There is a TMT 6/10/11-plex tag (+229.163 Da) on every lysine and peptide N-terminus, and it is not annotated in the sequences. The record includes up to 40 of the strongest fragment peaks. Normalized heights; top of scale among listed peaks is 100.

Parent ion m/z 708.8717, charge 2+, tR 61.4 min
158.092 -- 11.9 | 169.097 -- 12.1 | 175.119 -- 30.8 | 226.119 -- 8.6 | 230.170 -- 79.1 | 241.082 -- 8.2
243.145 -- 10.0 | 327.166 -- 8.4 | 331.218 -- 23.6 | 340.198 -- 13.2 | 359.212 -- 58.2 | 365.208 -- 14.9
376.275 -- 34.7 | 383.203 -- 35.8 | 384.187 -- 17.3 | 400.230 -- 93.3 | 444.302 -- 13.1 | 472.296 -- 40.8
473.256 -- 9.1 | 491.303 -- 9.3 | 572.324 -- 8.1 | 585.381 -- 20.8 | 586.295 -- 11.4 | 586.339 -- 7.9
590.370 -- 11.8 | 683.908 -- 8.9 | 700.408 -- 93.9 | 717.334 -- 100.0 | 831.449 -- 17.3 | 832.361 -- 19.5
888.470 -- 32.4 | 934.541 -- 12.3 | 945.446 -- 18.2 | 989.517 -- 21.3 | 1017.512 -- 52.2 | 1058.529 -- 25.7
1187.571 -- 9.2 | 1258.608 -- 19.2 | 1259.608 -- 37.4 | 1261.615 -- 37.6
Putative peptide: ELLDMGEPAGR [high, 99%]
Formula: C57[13C]4H102N15[15N]O20S; Precursor mass error: +0.5 ppm; Explained intensity: 75%; Backbone bonds with an ion: 8 of 10; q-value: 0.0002; From protein: Probable cytochrome P450 311a1 (Cyp311a1, Q9VYQ7); Position in protein: 250-260; Taxon: Drosophila melanogaster
Fragment assignments:
175.119 → y1
400.230 → y4
586.295 → y6
717.334 → y7
832.361 → y8
945.446 → y9
1058.529 → y10
359.212 → b1
472.296 → b2
585.381 → b3
700.408 → b4
831.449 → b5
888.470 → b6
1017.512 → b7
158.092 → y1-NH3
383.203 → y4-NH3
331.218 → a1
444.302 → a2
989.517 → a7
169.097 → int. PA
226.119 → int. PAG
230.170 → intact tag

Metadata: Source organism: Drosophila melanogaster. Proteolysis was carried out with trypsin. Instrument = Orbitrap Fusion; fragmentation = HCD.